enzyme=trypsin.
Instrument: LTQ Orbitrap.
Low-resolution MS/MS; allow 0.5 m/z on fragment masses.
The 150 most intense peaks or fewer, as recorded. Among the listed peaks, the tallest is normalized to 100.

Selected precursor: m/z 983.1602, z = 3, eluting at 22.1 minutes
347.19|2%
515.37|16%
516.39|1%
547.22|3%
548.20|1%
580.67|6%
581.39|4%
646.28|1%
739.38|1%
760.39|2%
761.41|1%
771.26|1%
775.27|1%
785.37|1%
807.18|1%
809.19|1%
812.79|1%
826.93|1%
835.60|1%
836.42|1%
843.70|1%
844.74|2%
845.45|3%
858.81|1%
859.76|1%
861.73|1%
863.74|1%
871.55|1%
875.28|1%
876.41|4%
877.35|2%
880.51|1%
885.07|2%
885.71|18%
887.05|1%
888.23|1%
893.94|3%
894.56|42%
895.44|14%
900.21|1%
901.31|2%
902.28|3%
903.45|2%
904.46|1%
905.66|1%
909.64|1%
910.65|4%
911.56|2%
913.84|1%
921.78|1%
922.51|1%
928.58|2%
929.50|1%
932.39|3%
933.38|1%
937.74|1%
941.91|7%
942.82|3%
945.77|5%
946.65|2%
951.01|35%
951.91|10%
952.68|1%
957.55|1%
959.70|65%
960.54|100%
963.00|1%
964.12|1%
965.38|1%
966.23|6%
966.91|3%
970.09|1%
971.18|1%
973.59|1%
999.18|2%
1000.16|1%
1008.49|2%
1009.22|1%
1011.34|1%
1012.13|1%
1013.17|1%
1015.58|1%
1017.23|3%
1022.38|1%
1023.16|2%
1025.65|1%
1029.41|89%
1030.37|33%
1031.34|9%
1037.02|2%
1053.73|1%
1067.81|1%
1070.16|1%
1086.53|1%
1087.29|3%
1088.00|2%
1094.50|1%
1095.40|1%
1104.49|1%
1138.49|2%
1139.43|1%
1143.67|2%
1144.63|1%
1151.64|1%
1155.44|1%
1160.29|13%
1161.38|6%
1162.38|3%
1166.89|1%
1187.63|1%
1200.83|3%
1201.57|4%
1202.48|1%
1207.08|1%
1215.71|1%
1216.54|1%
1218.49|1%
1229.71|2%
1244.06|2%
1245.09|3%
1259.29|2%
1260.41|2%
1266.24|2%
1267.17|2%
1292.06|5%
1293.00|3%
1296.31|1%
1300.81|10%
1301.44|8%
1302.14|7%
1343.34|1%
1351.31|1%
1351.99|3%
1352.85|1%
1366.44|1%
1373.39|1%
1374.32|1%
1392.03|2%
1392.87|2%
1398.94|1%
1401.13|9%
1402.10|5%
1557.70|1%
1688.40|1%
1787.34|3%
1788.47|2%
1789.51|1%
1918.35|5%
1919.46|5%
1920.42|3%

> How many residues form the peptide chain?
Length: 28 residues.

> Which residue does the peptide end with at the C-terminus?
Lysine (K).

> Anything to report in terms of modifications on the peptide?
No modification to report.

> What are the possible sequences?
  TTDVTGSIELPADKEMVMPGDNVSITVK, confident

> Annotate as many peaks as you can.
347.19 = y3, 547.22 = y5, 932.39 = y9, 1029.41 = y10, 515.37 = y10(2+), 1160.29 = y11, 580.67 = y11(2+), 1143.67 = y21(2+), 1266.24 = y24(2+), 1017.23 = b10, 894.56 = b17(2+), 959.70 = b18(2+), 1008.49 = b19(2+), 1200.83 = b23(2+), 1401.13 = b27(2+), 951.01 = b18-H2O(2+), 1292.06 = b25-H2O(2+), 1392.03 = b27-H2O(2+), 876.41 = a9, 885.71 = b17-H2O(2+) or b17-NH3(2+), 1300.81 = b25(2+) or b13, 548.20 = y5 iso1, 933.38 = y9 iso1, 1030.37 = y10 iso1, 1161.38 = y11 iso1

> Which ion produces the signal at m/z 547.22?
The ion y5 gives the peak at m/z 547.22; it corresponds to the last 5 residues (SITVK), charge 1+.

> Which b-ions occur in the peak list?
b10, b17, b18, b19, b23 and b27.

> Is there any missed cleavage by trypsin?
The sequence shows 1: after K14.

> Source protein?
Elongation factor Tu (tuf, A0A1C0XEN2, Ralstonia pickettii), residues 337 to 364.